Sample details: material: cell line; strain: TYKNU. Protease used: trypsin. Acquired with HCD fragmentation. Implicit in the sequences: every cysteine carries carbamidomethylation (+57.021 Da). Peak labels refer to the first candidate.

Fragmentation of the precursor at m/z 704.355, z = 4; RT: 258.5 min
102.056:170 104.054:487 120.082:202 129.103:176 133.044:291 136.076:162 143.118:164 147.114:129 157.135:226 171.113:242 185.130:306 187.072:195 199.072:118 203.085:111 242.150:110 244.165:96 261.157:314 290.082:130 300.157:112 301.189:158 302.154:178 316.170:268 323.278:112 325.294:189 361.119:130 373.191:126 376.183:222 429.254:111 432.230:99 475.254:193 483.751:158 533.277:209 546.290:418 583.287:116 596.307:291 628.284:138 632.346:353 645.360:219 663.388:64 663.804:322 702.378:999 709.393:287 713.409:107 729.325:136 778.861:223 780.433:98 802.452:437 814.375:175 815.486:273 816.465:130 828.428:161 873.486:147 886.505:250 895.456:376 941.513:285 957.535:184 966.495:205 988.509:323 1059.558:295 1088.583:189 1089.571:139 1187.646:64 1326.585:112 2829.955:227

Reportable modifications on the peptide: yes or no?
None to report.

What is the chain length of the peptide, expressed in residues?
30 residues in total.

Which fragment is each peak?
y1 147.11, y3 261.16, y4 376.18, y5 475.25, y6 546.29, y7 645.36, y8 702.38, y10 886.51, y11 957.54, y12 1088.58, y13 1187.65, b7 596.31, b8 709.39, b9 780.43, b10 895.46, b11 966.50, y1-H2O 129.10, internal ALG 242.15, internal LAD 300.16, internal AMV 302.15, internal ACE 361.12, internal AMVA 373.19, imm(E) 102.06, imm(M) 104.05, imm(C(cam)) 133.04

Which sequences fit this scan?
1. LPGEGAALADACEAMVAVMAALGVAVDGGK [fairly high, 95%]

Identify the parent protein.
Phosphoribosylformylglycinamidine synthase (PFAS, O15067), residues 774 to 803.

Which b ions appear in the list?
b7, b8, b9, b10 and b11.